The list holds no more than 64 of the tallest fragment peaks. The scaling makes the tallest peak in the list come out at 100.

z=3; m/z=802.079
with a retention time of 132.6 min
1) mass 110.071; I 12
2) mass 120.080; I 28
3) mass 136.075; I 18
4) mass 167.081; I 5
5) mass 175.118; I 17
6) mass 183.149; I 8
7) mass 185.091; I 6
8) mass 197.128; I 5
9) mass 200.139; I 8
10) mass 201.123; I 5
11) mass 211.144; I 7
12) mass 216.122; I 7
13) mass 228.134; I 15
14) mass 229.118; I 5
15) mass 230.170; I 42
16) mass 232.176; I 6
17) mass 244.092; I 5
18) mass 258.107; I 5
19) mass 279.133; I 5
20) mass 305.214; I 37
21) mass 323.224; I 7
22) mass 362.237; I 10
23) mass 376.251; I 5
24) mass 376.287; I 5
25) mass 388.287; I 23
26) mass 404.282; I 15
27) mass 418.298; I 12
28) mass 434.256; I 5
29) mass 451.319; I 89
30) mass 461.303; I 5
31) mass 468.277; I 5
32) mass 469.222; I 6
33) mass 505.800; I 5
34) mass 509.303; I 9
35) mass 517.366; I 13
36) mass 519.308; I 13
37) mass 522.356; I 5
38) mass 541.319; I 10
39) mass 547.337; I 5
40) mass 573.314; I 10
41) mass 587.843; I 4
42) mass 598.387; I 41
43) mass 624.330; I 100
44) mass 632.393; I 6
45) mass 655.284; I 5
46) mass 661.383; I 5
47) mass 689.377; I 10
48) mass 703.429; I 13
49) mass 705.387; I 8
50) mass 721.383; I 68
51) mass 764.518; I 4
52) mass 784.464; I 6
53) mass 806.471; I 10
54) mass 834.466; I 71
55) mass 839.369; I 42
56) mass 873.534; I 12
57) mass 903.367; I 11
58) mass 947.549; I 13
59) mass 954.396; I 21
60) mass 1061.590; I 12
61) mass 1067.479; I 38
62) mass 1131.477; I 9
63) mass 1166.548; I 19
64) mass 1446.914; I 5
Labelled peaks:
b3: 624.330
b5: 834.466
b4: 721.383
y7-CH4SO: 839.369
y9-CH4SO: 1067.479
whole tag: 305.214
imm. F: 120.080
y8-CH4SO: 954.396
y10-CH4SO: 1166.548
imm. Y: 136.075
y1: 175.118
b6: 947.549
b7: 1061.590
y7: 903.367
a5: 806.471
b1: 362.237
y9: 1131.477
b2: 509.303
y3: 469.222
Suggested sequence: (tmtpro)-GFDPLLNLVLDGTM(ox)EYMR
P(correct): 95%
Close rivals: (tmtpro)-GFDPLLNLVLDGTMEYM(ox)R (confidence 5%)
PTMs: a TMTpro tag on the N-terminus and oxidation on M14 | Calculated monoisotopic mass: 2403.2139 Da | Share of listed intensity explained: 52% | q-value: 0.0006 | Taxon: Mus musculus | Measured neutral mass: 2403.215 Da

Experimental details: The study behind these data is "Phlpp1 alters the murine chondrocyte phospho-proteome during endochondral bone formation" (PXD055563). The sample was taken from Mus musculus. Conditions of this sample: material: chondrocytes; extract: total protein (unenriched); fraction: 12. The peptides come from proteins digested with trypsin. Acquisition was done on Orbitrap Fusion Lumos.